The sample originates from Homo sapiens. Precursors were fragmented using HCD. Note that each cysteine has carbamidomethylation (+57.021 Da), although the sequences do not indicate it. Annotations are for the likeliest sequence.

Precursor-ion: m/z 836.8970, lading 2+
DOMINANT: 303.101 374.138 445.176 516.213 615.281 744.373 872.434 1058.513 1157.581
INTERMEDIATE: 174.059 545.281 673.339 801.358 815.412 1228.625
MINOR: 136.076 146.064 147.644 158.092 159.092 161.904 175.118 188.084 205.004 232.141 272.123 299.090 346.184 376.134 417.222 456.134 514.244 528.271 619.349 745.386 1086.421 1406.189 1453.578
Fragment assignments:
175.118: y1
232.141: y2
346.184: y3
417.222: y4
545.281: y5
673.339: y6
744.373: y7
815.412: y8
872.434: y9
1058.513: y10
1157.581: y11
1228.625: y12
174.059: b1
303.101: b2
374.138: b3
445.176: b4
516.213: b5
615.281: b6
801.358: b7
158.092: y1-NH3
146.064: a1
272.123: int EAA
159.092: W immonium
Peptide matches:
1. [Acetyl]-MEAAAVWGAAQQANGR - 99%
Molecular formula: C70H109N23O23S; Precursor mass error: +0.4 ppm; Explained intensity: 94%; Source protein: Melanopsin (OPN4, Q9UHM6); Organism: Homo sapiens